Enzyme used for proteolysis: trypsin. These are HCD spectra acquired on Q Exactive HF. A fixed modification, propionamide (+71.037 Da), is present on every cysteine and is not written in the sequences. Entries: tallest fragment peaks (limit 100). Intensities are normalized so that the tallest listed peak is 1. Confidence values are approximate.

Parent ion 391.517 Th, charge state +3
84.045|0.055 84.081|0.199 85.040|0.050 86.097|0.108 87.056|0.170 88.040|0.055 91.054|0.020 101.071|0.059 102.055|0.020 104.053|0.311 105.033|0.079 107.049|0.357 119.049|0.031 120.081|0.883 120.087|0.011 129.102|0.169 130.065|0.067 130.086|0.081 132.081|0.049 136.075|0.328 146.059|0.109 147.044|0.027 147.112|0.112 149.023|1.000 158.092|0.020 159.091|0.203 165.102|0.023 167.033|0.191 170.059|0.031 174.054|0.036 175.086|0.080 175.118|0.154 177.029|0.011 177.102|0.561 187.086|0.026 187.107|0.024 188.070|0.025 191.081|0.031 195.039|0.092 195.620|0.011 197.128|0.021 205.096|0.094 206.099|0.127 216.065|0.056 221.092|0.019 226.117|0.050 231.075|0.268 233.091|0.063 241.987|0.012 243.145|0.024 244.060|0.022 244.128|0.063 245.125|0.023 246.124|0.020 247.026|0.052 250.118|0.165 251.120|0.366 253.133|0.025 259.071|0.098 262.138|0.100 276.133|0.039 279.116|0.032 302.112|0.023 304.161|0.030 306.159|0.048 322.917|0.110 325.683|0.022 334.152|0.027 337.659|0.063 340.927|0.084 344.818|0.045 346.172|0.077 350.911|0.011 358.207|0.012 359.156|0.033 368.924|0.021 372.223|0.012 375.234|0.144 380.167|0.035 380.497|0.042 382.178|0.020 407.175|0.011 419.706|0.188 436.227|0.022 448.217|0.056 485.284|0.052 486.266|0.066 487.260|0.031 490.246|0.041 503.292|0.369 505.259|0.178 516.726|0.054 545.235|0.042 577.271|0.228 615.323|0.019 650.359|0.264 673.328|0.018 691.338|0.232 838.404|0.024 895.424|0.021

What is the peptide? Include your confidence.
NYGFWDKDK
ID confidence: confident
Could also be: none in contention

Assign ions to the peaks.
120.08 immonium F | 136.08 immonium Y | 691.34 y5 | 577.27 internal FWDK | 159.09 immonium W | 84.08 immonium K-NH3 | 419.71 y6(2+) | 505.26 y4 | 87.06 a1 | 129.10 y1-H2O | 250.12 a2 | 147.11 y1 | 262.14 y2 | 130.09 y1-NH3 | 346.17 y5(2+) | 337.66 y5-NH3(2+) | 244.13 y2-H2O | 448.22 y7(2+) | 88.04 immonium D | 545.24 internal WDKD | 359.16 internal DKD | 253.13 y4(2+) | 187.11 y3-NH3(2+) | 838.40 y6 | 895.42 y7 | 673.33 y5-H2O | 372.22 y3-H2O | 195.62 y3(2+)

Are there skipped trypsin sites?
1 (after K7).

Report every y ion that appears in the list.
y1, y2, y3, y4, y5, y6 and y7.

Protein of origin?
Hyaluronan and proteoglycan link protein 1 (HAPLN1, P10915), residues 237 to 245.